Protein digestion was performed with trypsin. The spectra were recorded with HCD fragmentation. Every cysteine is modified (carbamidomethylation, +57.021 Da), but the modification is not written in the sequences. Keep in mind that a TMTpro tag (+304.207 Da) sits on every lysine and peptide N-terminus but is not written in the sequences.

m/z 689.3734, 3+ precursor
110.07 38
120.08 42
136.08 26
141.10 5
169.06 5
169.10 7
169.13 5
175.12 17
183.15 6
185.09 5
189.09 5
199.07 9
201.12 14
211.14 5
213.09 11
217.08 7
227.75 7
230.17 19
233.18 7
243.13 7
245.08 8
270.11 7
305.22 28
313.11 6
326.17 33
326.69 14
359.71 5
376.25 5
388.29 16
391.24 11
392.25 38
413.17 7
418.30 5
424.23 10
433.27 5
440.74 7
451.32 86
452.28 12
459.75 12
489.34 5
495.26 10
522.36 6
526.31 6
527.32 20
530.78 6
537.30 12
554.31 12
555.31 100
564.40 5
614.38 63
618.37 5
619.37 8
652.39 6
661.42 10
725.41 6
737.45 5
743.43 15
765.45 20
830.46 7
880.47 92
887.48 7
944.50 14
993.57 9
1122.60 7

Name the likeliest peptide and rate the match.
SYPLDLEGGSEYK
Match probability: 0.99

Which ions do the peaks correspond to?
imm(Y) 136.08
internal-PL-CO 183.15
internal-SE-CO 189.09
internal-SE-H2O 199.07
internal-PL 211.14
internal-SE 217.08
internal-LE 243.13
whole tag 305.22
internal-PLD 326.17
b1 392.25
y1 451.32
a2 527.32
b2-H2O 537.30
b2 555.31
y2 614.38
y3-H2O 725.41
a4 737.45
y3 743.43
b4 765.45
y4 830.46
b5 880.47
y5 887.48
y6 944.50
b7 1122.60

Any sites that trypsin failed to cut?
There are none.

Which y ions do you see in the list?
y1, y2, y3, y4, y5 and y6.

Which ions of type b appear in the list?
b1, b2, b4, b5 and b7.